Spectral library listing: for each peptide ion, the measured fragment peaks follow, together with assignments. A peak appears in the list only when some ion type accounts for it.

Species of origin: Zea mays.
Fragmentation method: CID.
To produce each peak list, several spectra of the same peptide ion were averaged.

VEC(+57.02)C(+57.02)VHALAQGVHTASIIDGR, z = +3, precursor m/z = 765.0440
m/z=232.135, I=43.4 "y2"
m/z=389.143, I=26.6 "b3"
m/z=485.252, I=61.7 "y9++"
m/z=563.296, I=24.0 "y11++"
m/z=613.268, I=23.7 "b11++"
m/z=648.239, I=29.3 "b5"
m/z=660.356, I=60.4 "y6"
m/z=688.995, I=74.3 "y19+++"
m/z=719.382, I=41.9 "y14++"
m/z=731.328, I=52.0 "b13++"
m/z=731.394, I=76.8 "y7"
m/z=732.012, I=33.0 "y20+++"
m/z=732.340, I=65.4 "y20+++ M+1"
m/z=754.903, I=59.4 "y15++"
m/z=755.402, I=60.7 "y15++ M+1"
m/z=759.028, I=63.8 "precursor-H2O+++"
m/z=781.851, I=33.6 "b14++"
m/z=785.296, I=45.0 "b6"
m/z=823.430, I=93.7 "y16++"
m/z=832.440, I=100.0 "y8"
m/z=856.334, I=36.6 "b7"
m/z=872.965, I=32.0 "y17++"
m/z=952.974, I=31.7 "y18++"
m/z=969.496, I=38.6 "y9"
m/z=1031.483, I=60.5 "b19++"
Chance of being right: 99%

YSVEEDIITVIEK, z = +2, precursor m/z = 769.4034
m/z=223.103, I=16.9 "a2"
m/z=233.087, I=12.6 "b2-H2O"
m/z=251.097, I=31.5 "b2"
m/z=276.150, I=15.5 "y2"
m/z=316.144, I=10.2 "int. SVE"
m/z=332.155, I=52.0 "b3-H2O"
m/z=350.164, I=15.5 "b3"
m/z=389.232, I=38.9 "y3"
m/z=445.187, I=10.2 "int. SVEE"
m/z=451.211, I=17.0 "a4"
m/z=461.196, I=12.2 "b4-H2O"
m/z=473.179, I=13.6 "int. VEED"
m/z=479.206, I=42.2 "b4"
m/z=487.195, I=8.8 "int. EEDI"
m/z=488.299, I=26.6 "y4"
m/z=580.253, I=9.9 "a5"
m/z=589.346, I=80.3 "y5"
m/z=590.238, I=13.2 "b5-H2O"
m/z=594.812, I=9.9 "y10++"
m/z=608.247, I=24.5 "b5"
m/z=635.340, I=10.8 "y11-H2O++"
m/z=644.346, I=34.4 "y11++"
m/z=687.863, I=10.2 "y12++"
m/z=702.429, I=93.2 "y6"
m/z=705.262, I=11.1 "b6-H2O"
m/z=723.272, I=34.9 "b6"
m/z=760.387, I=20.8 "precursor-H2O++"
m/z=808.362, I=10.8 "a7"
m/z=815.512, I=46.7 "y7"
m/z=818.344, I=14.6 "b7-H2O"
m/z=836.355, I=22.6 "b7"
m/z=930.538, I=89.1 "y8"
m/z=931.430, I=7.1 "b8-H2O"
m/z=949.440, I=13.6 "b8"
m/z=1032.473, I=9.2 "b9-H2O"
m/z=1041.570, I=8.7 "y9-H2O"
m/z=1050.485, I=7.1 "b9"
m/z=1059.580, I=100.0 "y9"
m/z=1131.542, I=9.8 "b10-H2O"
m/z=1149.549, I=16.7 "b10"
m/z=1170.611, I=12.4 "y10-H2O"
m/z=1188.619, I=90.2 "y10"
m/z=1287.687, I=30.7 "y11"
m/z=1374.720, I=17.0 "y12"
Chance of being right: 99%

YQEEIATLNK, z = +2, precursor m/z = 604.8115
m/z=244.123, I=3.4 "y2-NH3"
m/z=258.107, I=3.4 "int. QE"
m/z=261.154, I=6.8 "y2"
m/z=275.092, I=4.5 "b2-NH3"
m/z=292.124, I=13.9 "b2"
m/z=374.232, I=14.7 "y3"
m/z=421.165, I=22.4 "b3"
m/z=475.282, I=15.2 "y4"
m/z=514.269, I=15.3 "y9-H2O++"
m/z=523.271, I=5.0 "y9++"
m/z=528.294, I=9.3 "y5-H2O"
m/z=546.317, I=57.0 "y5"
m/z=550.210, I=17.9 "b4"
m/z=595.807, I=4.5 "precursor-H2O++"
m/z=596.289, I=19.2 "precursor-NH3++"
m/z=659.398, I=39.2 "y6"
m/z=770.434, I=5.4 "y7-H2O"
m/z=788.438, I=39.6 "y7"
m/z=835.374, I=4.9 "b7"
m/z=899.463, I=10.0 "y8-H2O"
m/z=900.464, I=10.4 "y8-NH3"
m/z=917.479, I=100.0 "y8"
m/z=1028.510, I=28.8 "y9-NH3"
m/z=1045.543, I=11.0 "y9"
Chance of being right: 99%

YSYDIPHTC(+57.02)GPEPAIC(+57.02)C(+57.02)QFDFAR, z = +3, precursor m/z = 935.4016
m/z=508.244, I=18.8 "y4"
m/z=529.185, I=29.1 "b4"
m/z=552.213, I=31.0 "y8++"
m/z=608.754, I=22.0 "y9++"
m/z=614.272, I=26.3 "a5"
m/z=642.269, I=44.3 "b5"
m/z=655.312, I=29.0 "y5"
m/z=692.802, I=100.0 "y11++"
m/z=710.789, I=28.7 "b12++"
m/z=711.288, I=29.5 "b12++ M+1"
m/z=759.312, I=12.9 "b13++"
m/z=783.368, I=23.7 "y6"
m/z=794.829, I=34.7 "b14++"
m/z=834.358, I=12.8 "y14++"
m/z=851.376, I=35.8 "b15++"
m/z=852.025, I=13.8 "y21+++"
m/z=929.721, I=21.4 "precursor-NH3+++"
m/z=931.378, I=13.5 "b16++"
m/z=943.395, I=23.9 "y7"
m/z=1081.952, I=26.1 "y18++"
m/z=1082.453, I=41.8 "y18++ M+1"
m/z=1103.423, I=58.7 "y8"
m/z=1196.001, I=11.9 "y20++"
m/z=1216.506, I=13.9 "y9"
m/z=1277.529, I=12.8 "y21++"
m/z=1384.595, I=13.5 "y11"
Chance of being right: 99%

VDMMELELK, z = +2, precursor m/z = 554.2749
m/z=215.098, I=7.9 "b2"
m/z=260.191, I=9.8 "y2"
m/z=261.085, I=6.6 "int. ME"
m/z=346.137, I=9.6 "b3"
m/z=371.222, I=10.4 "y3-H2O"
m/z=372.169, I=8.7 "int. ELE"
m/z=374.167, I=9.6 "int. MEL"
m/z=378.108, I=6.5 "int. DMM"
m/z=389.232, I=16.6 "y3"
m/z=392.124, I=13.9 "int. MME"
m/z=502.315, I=30.8 "y4"
m/z=503.210, I=14.6 "int. MELE"
m/z=505.207, I=7.8 "int. MMEL"
m/z=507.150, I=15.3 "int. DMME"
m/z=613.345, I=11.2 "y5-H2O"
m/z=631.356, I=66.9 "y5"
m/z=762.395, I=90.0 "y6"
m/z=893.434, I=85.4 "y7"
m/z=990.452, I=8.5 "y8-H2O"
m/z=991.443, I=4.7 "y8-NH3"
m/z=1008.461, I=100.0 "y8"
Chance of being right: 99%